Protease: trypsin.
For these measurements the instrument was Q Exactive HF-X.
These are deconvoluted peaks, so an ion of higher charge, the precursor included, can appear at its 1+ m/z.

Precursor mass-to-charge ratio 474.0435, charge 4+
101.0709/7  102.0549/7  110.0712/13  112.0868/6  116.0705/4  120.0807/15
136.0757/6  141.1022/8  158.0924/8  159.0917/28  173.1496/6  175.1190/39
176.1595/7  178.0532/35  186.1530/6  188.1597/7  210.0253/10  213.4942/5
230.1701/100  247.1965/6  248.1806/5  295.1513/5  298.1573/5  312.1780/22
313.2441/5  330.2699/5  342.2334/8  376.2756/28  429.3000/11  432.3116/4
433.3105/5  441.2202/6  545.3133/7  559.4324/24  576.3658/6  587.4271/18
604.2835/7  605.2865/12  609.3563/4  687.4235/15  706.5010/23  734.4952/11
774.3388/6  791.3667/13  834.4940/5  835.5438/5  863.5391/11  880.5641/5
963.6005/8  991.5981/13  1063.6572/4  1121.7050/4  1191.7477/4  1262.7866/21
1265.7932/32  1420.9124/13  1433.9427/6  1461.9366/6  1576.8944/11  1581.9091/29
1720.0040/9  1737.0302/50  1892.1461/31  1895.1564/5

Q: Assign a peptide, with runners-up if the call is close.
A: [TMT6plex]-K[TMT6plex]FEQLK[TMT6plex]QER, 99%

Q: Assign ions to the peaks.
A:
- 101.0709: immonium Q
- 102.0549: immonium E
- 112.0868: immonium R-NH3
- 120.0807: immonium F
- 158.0924: y_1-NH3
- 175.1190: y_1
- 230.1701: tag ion
- 559.4324: a_1
- 587.4271: b_1
- 706.5010: a_2
- 734.4952: b_2
- 835.5438: a_3
- 863.5391: b_3
- 963.6005: a_4
- 991.5981: b_4
- 1433.9427: a_6
- 1461.9366: b_6

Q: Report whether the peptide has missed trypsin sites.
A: 2 in total, after K1 and K6.